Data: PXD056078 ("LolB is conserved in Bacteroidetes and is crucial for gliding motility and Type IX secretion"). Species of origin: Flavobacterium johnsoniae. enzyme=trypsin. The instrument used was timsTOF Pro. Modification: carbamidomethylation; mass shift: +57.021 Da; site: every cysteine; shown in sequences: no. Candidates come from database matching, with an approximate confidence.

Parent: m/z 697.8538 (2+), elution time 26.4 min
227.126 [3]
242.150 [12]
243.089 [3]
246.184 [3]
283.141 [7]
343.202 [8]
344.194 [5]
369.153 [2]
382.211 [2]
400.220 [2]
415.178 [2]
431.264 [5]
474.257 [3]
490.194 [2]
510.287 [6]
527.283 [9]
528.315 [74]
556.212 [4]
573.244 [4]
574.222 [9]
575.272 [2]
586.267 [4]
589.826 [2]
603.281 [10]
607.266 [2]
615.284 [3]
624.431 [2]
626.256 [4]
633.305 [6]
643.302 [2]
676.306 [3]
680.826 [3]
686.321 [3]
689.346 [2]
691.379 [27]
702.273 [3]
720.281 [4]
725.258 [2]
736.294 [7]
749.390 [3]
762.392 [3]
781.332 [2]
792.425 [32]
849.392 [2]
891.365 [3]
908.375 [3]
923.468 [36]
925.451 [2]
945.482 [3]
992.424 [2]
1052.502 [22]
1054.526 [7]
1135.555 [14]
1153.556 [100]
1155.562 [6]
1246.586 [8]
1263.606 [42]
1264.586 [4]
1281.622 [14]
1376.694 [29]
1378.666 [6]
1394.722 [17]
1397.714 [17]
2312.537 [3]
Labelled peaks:
| m/z | ion |
|---|---|
| 246.18 | y2 |
| 431.26 | y4 |
| 528.32 | y5 |
| 691.38 | y6 |
| 792.43 | y7 |
| 923.47 | y8 |
| 1052.50 | y9 |
| 1153.56 | y10 |
| 1281.62 | y11 |
| 242.15 | b2 |
| 343.20 | b3 |
| 603.28 | b5 |
| 1135.56 | y10-H2O |
| 1263.61 | y11-H2O |
| 1264.59 | y11-NH3 |
| 686.32 | b6-H2O |
| 849.39 | b7-H2O |
| 689.35 | precursor-NH3 2+ |
| 283.14 | internal PGQ |
| 382.21 | internal PGQV |
| 490.19 | internal QTEM |
Top candidate: IQTEMTYPGQVK
Certainty: 99%
Close rivals: none
PTMs: none | Mass error: +1.4 ppm | Intensity explained: 66% | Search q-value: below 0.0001 | Protein's organism: Flavobacterium johnsoniae | Measured neutral mass: 1393.693 Da | Order taken from the database: G9-Q10, V11-K12